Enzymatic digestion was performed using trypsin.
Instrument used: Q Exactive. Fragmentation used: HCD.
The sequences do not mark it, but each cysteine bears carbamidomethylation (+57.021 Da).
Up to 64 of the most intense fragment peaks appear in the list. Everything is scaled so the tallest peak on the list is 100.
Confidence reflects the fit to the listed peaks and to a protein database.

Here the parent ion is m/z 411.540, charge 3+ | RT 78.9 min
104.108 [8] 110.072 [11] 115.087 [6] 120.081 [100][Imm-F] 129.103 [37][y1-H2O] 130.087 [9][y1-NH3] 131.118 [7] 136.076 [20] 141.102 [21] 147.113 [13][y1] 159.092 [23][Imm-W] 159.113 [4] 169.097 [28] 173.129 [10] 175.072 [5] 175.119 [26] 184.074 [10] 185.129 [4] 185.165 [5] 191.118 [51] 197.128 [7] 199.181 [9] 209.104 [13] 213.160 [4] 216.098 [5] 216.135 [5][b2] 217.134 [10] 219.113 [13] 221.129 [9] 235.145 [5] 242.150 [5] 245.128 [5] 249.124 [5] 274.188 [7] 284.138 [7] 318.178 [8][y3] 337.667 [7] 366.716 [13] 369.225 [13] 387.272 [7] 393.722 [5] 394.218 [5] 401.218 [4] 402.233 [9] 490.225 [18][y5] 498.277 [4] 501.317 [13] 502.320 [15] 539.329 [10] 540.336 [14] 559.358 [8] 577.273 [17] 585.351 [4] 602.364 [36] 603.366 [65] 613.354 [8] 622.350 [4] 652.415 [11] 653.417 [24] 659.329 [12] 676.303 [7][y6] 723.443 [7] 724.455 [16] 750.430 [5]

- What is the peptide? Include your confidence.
  #1 SKPFPWGDGNK - 0.99

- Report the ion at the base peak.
  Ion: Imm-F. m/z: 120.081. Corresponds to the immonium ion of phenylalanine.